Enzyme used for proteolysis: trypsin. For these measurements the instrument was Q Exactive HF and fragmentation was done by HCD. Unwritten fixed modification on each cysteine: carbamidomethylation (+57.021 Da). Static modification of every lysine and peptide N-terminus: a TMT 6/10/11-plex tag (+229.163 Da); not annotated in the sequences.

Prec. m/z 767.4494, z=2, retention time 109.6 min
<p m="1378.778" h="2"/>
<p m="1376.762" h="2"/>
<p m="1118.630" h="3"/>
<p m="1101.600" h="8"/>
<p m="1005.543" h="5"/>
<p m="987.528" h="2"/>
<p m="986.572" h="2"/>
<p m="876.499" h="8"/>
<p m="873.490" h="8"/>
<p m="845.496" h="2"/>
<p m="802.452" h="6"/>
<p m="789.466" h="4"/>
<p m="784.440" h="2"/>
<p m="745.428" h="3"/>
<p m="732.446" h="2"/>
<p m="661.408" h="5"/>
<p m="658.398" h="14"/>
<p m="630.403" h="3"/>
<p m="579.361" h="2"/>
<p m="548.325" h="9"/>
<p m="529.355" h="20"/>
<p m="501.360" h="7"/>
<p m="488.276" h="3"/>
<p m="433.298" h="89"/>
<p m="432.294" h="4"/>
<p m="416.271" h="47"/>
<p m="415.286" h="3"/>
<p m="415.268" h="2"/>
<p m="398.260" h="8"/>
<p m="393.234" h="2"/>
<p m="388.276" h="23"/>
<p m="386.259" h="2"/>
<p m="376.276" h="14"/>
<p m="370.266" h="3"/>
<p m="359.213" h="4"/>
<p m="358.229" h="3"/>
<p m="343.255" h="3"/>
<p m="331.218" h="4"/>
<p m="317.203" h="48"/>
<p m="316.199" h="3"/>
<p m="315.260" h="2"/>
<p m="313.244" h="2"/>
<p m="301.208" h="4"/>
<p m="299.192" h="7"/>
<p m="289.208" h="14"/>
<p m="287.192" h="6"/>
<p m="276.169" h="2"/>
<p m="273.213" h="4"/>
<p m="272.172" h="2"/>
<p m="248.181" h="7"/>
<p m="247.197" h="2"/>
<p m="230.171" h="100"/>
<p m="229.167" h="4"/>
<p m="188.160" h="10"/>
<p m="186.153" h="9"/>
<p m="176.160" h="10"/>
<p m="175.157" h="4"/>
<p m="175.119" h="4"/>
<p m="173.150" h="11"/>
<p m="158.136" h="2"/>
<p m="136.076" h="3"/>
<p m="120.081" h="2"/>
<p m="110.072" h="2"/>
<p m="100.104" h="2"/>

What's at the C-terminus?
Lysine, symbol K.

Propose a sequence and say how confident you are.
  SVIESGALDGK (very high, 99%)

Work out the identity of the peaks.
{"230.171": "whole tag", "289.208": "a1", "317.203": "b1", "376.276": "y1", "388.276": "a2", "398.260": "b2-H2O", "415.286": "y2-H2O", "416.271": "b2", "433.298": "y2", "501.360": "a3", "529.355": "b3", "548.325": "y3", "630.403": "a4", "658.398": "b4", "661.408": "y4", "732.446": "y5", "745.428": "b5", "784.440": "b6-H2O", "789.466": "y6", "802.452": "b6", "845.496": "a7", "873.490": "b7", "876.499": "y7", "986.572": "b8", "987.528": "y8-H2O", "1005.543": "y8", "1101.600": "b9", "1118.630": "y9"}

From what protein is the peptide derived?
Oxidoreductase FAD/NAD(P)-binding domain-containing protein (EHUX00137_LOCUS13455, A0A7S3S445), residues 176 to 186 (shared; other genes: 1).

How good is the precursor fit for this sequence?
That is an error of +1.7 ppm, since the calculated m/z is 767.4481.

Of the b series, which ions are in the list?
b1, b2, b3, b4, b5, b6, b7, b8 and b9.